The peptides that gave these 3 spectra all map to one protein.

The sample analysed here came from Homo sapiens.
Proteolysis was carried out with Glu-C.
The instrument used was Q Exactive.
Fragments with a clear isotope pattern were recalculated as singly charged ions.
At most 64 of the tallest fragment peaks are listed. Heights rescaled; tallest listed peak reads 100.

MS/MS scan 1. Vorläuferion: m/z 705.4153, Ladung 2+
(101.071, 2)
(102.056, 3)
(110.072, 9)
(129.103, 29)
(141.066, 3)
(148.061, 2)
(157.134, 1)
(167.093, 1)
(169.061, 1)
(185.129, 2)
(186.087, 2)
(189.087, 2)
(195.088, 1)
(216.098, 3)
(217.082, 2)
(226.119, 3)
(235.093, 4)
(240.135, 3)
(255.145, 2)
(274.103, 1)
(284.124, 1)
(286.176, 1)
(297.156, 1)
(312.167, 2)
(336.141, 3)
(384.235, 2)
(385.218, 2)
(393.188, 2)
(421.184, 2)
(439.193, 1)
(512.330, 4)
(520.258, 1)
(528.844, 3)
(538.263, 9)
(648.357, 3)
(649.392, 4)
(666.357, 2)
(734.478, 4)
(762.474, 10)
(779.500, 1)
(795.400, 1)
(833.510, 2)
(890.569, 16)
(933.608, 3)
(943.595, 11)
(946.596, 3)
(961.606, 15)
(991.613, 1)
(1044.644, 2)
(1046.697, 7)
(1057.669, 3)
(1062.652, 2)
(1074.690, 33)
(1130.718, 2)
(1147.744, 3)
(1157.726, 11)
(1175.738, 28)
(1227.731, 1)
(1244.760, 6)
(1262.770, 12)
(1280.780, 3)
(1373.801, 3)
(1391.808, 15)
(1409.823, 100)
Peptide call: RVQKHLKALTSE
Certainty: very strong, 99%
Fragment annotation:
101.071	imm Q
102.056	imm E
110.072	imm H
148.061	y1
157.134	internal-AL-CO
185.129	internal-AL
189.087	internal-TS
217.082	y2-H2O
235.093	y2
286.176	internal-ALT
336.141	y3
384.235	b3
512.330	b4
520.258	y5
528.844	b9-H2O^2
648.357	y6
649.392	b5
734.478	a6
762.474	b6
890.569	b7
933.608	a8
943.595	b8-H2O
961.606	b8
1046.697	a9
1057.669	b9-NH3
1074.690	b9
1147.744	a10
1157.726	b10-H2O
1175.738	b10
1244.760	b11-H2O
1262.770	b11
1409.823	p

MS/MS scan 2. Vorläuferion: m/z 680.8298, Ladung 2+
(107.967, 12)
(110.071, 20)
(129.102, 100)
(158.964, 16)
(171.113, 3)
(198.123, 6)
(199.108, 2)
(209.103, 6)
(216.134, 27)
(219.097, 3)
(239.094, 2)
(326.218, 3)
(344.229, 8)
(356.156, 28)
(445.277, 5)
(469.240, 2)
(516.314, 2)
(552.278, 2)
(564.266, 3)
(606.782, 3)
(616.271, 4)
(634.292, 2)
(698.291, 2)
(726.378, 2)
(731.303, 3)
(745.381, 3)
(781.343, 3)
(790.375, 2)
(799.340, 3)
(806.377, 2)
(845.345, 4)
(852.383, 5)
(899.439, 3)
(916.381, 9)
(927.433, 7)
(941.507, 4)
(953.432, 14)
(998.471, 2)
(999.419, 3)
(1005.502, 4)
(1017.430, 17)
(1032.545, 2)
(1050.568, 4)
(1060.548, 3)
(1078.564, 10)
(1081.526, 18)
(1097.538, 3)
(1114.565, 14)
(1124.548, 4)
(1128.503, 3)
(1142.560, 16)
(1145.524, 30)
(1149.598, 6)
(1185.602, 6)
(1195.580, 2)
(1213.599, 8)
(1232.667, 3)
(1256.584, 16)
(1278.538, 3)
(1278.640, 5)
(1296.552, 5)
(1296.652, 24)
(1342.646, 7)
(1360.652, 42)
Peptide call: SKKTANDM[Oxidation]IHAE
Certainty: very strong, 99%
Fragment annotation:
110.071	imm H
198.123	b2-H2O
199.108	b2-NH3
209.103	internal-HA
216.134	b2
219.097	y2
326.218	b3-H2O
344.229	b3
356.156	y3
445.277	b4
469.240	y4
516.314	b5
552.278	y5-CH4SO
564.266	y10-H2O^2
616.271	y5
731.303	y6
745.381	b7
781.343	y7-CH4SO
845.345	y7
852.383	y8-CH4SO
916.381	y8
941.507	b9-CH4SO
953.432	y9-CH4SO
999.419	y9-H2O
1005.502	b9
1017.430	y9
1078.564	b10-CH4SO
1081.526	y10-CH4SO
1114.565	a10
1124.548	b10-H2O
1128.503	y10-NH3
1142.560	b10
1145.524	y10
1149.598	b11-CH4SO
1185.602	a11
1195.580	b11-H2O
1213.599	b11
1256.584	y11-NH3
1360.652	p

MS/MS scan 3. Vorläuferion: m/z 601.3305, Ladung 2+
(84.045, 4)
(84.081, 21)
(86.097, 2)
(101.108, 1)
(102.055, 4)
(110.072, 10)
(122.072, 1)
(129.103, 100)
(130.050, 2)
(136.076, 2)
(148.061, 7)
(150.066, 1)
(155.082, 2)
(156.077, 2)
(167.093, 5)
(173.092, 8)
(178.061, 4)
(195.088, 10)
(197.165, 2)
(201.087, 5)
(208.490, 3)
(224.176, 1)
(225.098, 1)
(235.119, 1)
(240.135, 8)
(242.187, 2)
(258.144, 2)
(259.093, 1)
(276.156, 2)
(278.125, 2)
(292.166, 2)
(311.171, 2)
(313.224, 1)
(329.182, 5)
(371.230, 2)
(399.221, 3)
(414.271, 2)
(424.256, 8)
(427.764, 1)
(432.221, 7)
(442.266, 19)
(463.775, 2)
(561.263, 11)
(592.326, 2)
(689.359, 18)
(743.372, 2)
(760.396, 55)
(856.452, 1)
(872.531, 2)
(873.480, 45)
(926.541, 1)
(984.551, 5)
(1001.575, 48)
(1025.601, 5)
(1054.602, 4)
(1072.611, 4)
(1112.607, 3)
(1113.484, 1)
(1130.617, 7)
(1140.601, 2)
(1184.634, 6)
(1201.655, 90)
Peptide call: AEKLAKERQE
Certainty: very strong, 99%
Fragment annotation:
84.045	imm E-H2O
84.081	imm K-NH3
86.097	imm L/I
101.108	imm K
102.055	imm E
130.050	y1-H2O
148.061	y1
173.092	a2
201.087	b2
240.135	internal-EK-H2O
242.187	internal-KL
258.144	internal-EK
259.093	y2-NH3
311.171	b3-H2O
313.224	internal-KLA
329.182	b3
371.230	internal-EKL
414.271	a4
424.256	b4-H2O
432.221	y3
442.266	b4
463.775	b8^2
561.263	y4
592.326	p-H2O^2
689.359	y5
743.372	y6-NH3
760.396	y6
856.452	y7-NH3
873.480	y7
926.541	b8
984.551	y8-NH3
1001.575	y8
1054.602	b9
1112.607	y9-H2O
1130.617	y9
1201.655	p

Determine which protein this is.
Moesin (MSN, P26038).

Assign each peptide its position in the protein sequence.
AEKLAKERQE (386-395), RVQKHLKALTSE (517-528), SKKTANDMIHAE (536-547).

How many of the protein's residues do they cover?
34 of 577 residues covered (6%).